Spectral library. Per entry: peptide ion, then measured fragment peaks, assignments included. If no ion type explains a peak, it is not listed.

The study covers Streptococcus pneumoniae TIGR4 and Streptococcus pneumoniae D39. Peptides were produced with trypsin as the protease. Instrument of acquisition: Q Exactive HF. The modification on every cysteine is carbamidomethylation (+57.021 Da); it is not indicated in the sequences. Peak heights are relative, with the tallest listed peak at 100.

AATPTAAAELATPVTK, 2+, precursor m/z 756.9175
BEGIN PEAKS
115.088: 14 = a2
129.102: 12 = y1-H2O
143.081: 20 = b2
341.181: 18 = b4
412.217: 19 = int PTAAA
444.286: 100 = y4
545.325: 29 = y5
616.367: 25 = y6
729.437: 19 = y7
858.502: 21 = y8
929.529: 29 = y9
1000.560: 31 = y10
END PEAKS
Confidence in the match: very high, 98%

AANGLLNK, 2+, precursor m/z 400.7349
BEGIN PEAKS
84.081: 17 = imm K-NH3
86.097: 36 = imm L/I
87.056: 19 = imm N
115.087: 100 = a2
129.102: 31 = y1-H2O
130.086: 8 = y1-NH3
143.082: 51 = b2
147.113: 16 = y1
172.072: 14 = int NG
244.127: 11 = y2-NH3
261.156: 47 = y2
285.155: 26 = int NGL
374.237: 31 = y3
END PEAKS
Confidence in the match: very high, 99%